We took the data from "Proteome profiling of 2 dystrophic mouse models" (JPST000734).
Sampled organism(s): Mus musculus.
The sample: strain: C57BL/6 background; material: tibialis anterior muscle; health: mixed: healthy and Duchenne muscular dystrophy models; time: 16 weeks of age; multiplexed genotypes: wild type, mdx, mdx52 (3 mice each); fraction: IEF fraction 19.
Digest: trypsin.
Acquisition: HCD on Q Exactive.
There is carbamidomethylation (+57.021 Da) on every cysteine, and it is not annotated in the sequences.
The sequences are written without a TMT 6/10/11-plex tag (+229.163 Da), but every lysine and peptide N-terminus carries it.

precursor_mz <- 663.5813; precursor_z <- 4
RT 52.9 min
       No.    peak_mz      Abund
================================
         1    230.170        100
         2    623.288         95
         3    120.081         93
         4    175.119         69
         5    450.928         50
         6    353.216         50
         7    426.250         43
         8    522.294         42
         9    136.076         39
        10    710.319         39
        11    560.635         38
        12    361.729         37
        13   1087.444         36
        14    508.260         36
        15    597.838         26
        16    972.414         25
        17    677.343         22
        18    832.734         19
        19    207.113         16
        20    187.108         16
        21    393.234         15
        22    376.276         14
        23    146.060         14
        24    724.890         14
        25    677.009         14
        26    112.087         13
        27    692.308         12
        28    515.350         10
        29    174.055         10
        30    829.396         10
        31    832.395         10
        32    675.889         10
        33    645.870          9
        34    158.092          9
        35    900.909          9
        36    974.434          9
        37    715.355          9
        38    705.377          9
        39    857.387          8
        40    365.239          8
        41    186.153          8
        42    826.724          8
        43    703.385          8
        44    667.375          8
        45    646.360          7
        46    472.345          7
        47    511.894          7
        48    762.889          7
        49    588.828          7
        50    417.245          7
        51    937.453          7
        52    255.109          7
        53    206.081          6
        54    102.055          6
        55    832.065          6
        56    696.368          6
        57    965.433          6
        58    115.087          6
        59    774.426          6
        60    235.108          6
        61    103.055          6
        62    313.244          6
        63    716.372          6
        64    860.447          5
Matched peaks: imm(E) (102.055) | imm(R-NH3) (112.087) | imm(F) (120.081) | imm(Y) (136.076) | y1-NH3 (158.092) | y1 (175.119) | internal-SF-CO (207.113) | cleaved tag (230.170) | internal-SF (235.108) | y3-NH3++ (353.216) | y3++ (361.729) | a1 (365.239) | b1 (393.234) | y4-H2O++ (417.245) | y4++ (426.250) | y8+++ (450.928) | b2 (508.260) | y2-NH3 (515.350) | y10+++ (522.294) | y11+++ (560.635) | y7-H2O++ (588.828) | y7++ (597.838) | b3 (623.288) | y8-NH3++ (667.375) | y8++ (675.889) | y14+++ (677.009) | y14+++ isotope (677.343) | b4-H2O (692.308) | b4 (710.319) | y15+++ (715.355) | y9-NH3++ (724.890) | y10-NH3++ (774.426) | a5 (829.396) | b5 (857.387) | b13++ (900.909) | b14++ (965.433) | b6 (972.414) | b7 (1087.444)
Putative IDs:
1. YDDSFDDVDRTLEEW[Trp->Kynurenin]KR	90%
Formula: C110[13C]8H177N27[15N]2O40
Monoisotopic mass: 2650.2917 Da
Precursor error: +1.7 ppm
Explained intensity: 82%
Cleavages seen: 12 of 16
Protein's organism: Mus musculus
Neutral mass: 2650.296 Da
Residues whose order the peaks leave open: V8-D9, T11-E13, W15-K16